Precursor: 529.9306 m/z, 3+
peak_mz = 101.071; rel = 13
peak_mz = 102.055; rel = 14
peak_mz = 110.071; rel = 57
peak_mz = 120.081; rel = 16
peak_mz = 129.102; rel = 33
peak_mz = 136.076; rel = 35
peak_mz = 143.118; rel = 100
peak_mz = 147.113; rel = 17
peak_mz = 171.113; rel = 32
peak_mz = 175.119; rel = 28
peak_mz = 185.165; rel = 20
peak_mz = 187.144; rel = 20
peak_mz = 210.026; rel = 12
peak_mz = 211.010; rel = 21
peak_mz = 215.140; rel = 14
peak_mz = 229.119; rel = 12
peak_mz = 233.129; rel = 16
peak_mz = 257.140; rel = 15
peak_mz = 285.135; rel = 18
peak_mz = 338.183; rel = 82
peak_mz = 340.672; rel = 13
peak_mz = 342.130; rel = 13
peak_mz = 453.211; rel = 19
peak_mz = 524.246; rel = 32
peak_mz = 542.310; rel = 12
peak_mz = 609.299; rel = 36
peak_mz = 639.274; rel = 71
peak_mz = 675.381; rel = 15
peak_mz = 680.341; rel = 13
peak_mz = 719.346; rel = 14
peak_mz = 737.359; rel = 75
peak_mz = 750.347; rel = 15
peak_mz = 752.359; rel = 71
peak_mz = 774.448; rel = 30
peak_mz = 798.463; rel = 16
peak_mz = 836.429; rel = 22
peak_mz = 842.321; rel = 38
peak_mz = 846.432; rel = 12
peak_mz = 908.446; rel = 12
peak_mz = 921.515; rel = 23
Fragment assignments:
338.183 b3
737.359 b8
639.274 y5
752.359 y6
110.071 H immonium
609.299 b6
136.076 Y immonium
524.246 y4
175.119 y1
836.429 b9
453.211 b4
719.346 b8-H2O
340.672 b7 2+
680.341 b7
229.119 internal-ID
908.446 y8
Hits:
- HSIDVGAGVIDADYR (0.99)
Modified residues: none | Formula: C68H106N20O24 | Mass error: +0.7 ppm | Intensity explained: 53% | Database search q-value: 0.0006 | Neutral mass: 1586.770 Da

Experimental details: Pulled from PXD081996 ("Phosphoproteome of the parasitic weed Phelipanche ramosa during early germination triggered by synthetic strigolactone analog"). Conditions of this sample: organism: Phelipanche ramosa; material: seeds. Digestion was done with trypsin. Spectra from Orbitrap Exploris 240, fragmentation method HCD.